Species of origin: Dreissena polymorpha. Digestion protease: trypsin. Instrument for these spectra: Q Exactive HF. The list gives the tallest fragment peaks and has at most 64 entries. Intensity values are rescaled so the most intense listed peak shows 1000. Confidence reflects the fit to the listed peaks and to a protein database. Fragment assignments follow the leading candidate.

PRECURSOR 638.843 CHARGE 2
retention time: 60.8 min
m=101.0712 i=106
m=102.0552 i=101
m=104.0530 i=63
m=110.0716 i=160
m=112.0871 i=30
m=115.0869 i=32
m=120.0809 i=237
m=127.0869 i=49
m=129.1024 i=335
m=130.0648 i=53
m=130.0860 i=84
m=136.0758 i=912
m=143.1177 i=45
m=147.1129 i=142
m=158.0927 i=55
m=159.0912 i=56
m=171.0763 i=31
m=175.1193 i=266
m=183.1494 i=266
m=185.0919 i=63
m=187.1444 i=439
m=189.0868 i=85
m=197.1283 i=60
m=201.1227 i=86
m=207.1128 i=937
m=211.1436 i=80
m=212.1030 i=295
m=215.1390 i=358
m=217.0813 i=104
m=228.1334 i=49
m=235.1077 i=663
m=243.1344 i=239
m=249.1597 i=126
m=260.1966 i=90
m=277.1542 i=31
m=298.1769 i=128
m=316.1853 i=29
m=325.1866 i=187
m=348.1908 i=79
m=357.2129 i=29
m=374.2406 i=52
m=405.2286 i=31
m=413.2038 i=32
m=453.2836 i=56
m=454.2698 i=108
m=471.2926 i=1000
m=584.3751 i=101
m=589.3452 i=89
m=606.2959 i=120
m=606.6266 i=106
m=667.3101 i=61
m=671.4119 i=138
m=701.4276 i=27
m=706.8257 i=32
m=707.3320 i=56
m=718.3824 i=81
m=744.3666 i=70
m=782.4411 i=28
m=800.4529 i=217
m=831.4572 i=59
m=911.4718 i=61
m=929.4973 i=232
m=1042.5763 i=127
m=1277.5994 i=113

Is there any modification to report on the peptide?
None.

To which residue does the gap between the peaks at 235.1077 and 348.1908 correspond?
The gap comes to 113.0831. The residue that fits is leucine or isoleucine (L/I), residue mass 113.0841.

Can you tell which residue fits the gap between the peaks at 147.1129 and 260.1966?
A gap of 113.0837 fits leucine or isoleucine (L/I), residue mass 113.0841.

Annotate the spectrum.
{"y1": 147.1129, "y2": 260.1966, "y3": 374.2406, "y4": 471.2926, "y5": 584.3751, "y6": 671.4119, "y7": 800.4529, "y8": 929.4973, "y9": 1042.5763, "b2": 235.1077, "b3": 348.1908, "y1-H2O": 129.1024, "y1-NH3": 130.0860, "y3-NH3": 357.2129, "y4-H2O": 453.2836, "y4-NH3": 454.2698, "y7-H2O": 782.4411, "y8-H2O": 911.4718, "a2": 207.1128, "int. LP-CO": 183.1494, "int. ES-CO": 189.0868, "int. SL": 201.1227, "int. LP": 211.1436, "int. PN": 212.1030, "int. LE-CO": 215.1390, "int. ES": 217.0813, "int. NL": 228.1334, "int. LE": 243.1344, "int. YL-CO": 249.1597, "int. YL": 277.1542, "int. SLP": 298.1769, "int. LPN": 325.1866, "imm. E": 102.0552, "imm. Y": 136.0758}

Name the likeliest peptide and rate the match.
* AYLEESLPNLK	firm, 99%

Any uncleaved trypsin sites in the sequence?
Count: 0.

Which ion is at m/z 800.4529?
The peak at m/z 800.4529 is assigned to y7, which represents the last 7 residues (ESLPNLK), charge 1+.